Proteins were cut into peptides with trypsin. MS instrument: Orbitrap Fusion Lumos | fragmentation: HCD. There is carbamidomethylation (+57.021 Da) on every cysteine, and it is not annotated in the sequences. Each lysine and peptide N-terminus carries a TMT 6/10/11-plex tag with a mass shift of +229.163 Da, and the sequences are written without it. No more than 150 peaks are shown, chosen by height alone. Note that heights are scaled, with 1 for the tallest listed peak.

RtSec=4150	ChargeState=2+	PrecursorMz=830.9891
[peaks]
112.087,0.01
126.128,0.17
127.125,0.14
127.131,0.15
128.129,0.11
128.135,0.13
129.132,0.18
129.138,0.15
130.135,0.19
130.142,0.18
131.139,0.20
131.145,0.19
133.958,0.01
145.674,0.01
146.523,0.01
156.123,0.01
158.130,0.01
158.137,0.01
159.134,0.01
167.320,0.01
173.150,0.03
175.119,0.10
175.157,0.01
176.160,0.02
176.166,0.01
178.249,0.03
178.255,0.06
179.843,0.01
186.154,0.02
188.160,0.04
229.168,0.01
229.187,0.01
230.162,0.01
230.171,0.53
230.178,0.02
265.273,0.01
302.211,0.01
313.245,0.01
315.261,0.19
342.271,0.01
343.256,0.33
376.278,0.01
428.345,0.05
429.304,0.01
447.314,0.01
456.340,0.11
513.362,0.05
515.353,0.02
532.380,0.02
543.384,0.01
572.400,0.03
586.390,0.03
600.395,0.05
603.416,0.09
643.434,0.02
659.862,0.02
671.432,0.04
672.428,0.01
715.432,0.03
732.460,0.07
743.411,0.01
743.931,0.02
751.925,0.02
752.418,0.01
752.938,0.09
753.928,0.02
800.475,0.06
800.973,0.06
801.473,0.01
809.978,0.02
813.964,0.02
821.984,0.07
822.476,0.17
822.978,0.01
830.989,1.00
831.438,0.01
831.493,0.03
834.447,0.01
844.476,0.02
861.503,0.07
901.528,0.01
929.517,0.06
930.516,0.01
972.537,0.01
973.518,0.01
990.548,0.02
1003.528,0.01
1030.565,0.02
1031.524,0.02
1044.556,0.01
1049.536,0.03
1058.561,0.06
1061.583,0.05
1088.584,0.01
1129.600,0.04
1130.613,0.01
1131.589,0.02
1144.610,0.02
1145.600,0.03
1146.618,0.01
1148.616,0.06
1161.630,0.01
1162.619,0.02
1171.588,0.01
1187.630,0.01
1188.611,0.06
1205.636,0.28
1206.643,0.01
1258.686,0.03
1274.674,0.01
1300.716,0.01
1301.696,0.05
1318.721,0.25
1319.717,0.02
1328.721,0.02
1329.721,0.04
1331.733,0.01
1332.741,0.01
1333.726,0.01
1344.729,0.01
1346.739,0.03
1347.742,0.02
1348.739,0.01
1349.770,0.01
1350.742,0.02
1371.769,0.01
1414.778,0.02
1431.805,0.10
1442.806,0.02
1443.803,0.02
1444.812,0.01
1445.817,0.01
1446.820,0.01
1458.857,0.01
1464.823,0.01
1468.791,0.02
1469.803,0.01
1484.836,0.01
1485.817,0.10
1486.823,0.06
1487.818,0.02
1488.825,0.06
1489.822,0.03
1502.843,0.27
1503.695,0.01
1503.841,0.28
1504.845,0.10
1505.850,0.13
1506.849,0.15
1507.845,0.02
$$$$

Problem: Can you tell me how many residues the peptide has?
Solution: Residues: 11.

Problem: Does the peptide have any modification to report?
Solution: No, none.

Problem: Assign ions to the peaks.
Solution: 112.087 immonium R-NH3; 126.128 reporter ion; 127.125 reporter ion; 127.131 reporter ion; 128.129 reporter ion; 128.135 reporter ion; 129.132 reporter ion; 129.138 reporter ion; 130.135 reporter ion; 130.142 reporter ion; 131.139 reporter ion; 131.145 reporter ion; 175.119 y1; 230.171 intact tag; 315.261 a1; 343.256 b1; 428.345 a2; 429.304 internal AK; 456.340 b2; 513.362 b3; 515.353 y2-NH3; 532.380 y2; 572.400 a4; 586.390 y3-NH3; 600.395 b4; 603.416 y3; 643.434 a5; 659.862 y10^2; 671.432 b5; 715.432 y4-NH3; 732.460 y4; 743.931 b10^2; 800.475 b6; 801.473 b6 13C; 821.984 p-H2O^2; 822.476 p-NH3^2; 822.978 p-NH3^2 13C; 830.989 p^2; 831.493 p^2 13C; 844.476 y5-NH3; 861.503 y5; 901.528 a7; 929.517 b7; 930.516 b7 13C; 972.537 y6-H2O; 973.518 y6-NH3; 990.548 y6; 1030.565 a8; 1044.556 y7-NH3; 1058.561 b8; 1061.583 y7; 1129.600 b9; 1130.613 b9 13C; 1131.589 y8-NH3; 1148.616 y8; 1187.630 y9-H2O; 1188.611 y9-NH3; 1205.636 y9; 1206.643 y9 13C; 1300.716 y10-H2O; 1301.696 y10-NH3; 1318.721 y10; 1319.717 y10 13C

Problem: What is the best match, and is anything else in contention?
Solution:
* LIGSAEEEAKR 0.99

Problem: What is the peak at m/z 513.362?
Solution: mz=513.362; ion=b3; description=the first 3 residues (LIG), charge 1+

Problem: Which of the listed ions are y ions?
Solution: y1, y2, y3, y4, y5, y6, y7, y8, y9 and y10.

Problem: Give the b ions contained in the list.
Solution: b1, b2, b3, b4, b5, b6, b7, b8, b9 and b10.